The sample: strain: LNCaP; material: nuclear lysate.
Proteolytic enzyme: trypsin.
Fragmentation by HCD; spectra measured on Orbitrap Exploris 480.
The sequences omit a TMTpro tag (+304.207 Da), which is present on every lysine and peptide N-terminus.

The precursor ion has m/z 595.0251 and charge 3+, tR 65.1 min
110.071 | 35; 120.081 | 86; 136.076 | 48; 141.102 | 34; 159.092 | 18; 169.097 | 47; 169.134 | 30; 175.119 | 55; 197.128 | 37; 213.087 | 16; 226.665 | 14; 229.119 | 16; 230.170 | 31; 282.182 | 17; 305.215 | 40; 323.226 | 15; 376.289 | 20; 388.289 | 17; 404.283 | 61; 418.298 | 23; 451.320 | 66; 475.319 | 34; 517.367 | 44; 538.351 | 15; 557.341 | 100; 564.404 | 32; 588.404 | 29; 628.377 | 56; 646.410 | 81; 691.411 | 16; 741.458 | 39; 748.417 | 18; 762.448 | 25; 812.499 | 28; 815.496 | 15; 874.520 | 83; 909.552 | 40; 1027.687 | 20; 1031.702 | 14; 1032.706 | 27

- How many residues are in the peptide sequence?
  It contains 14 residues.

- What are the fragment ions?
  141.10: PA-CO internal, 169.10: PA internal, 169.13: PV-CO internal, 175.12: y1, 197.13: PV internal, 213.09: DP internal, 229.12: LD internal, 282.18: PAL internal, 305.22: tag ion, 376.29: a1, 404.28: b1, 517.37: b2, 557.34: y5, 628.38: y6, 646.41: b3, 741.46: y7, 812.50: y8, 874.52: b5, 909.55: y9

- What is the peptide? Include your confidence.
  1. VLELDPALAPVVSR, probability 0.99

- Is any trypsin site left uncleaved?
  Count: 0.

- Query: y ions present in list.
  y1, y5, y6, y7, y8 and y9.

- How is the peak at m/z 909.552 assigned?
  The peak at m/z 909.552 belongs to y9, i.e. the last 9 residues (PALAPVVSR), charge 1+.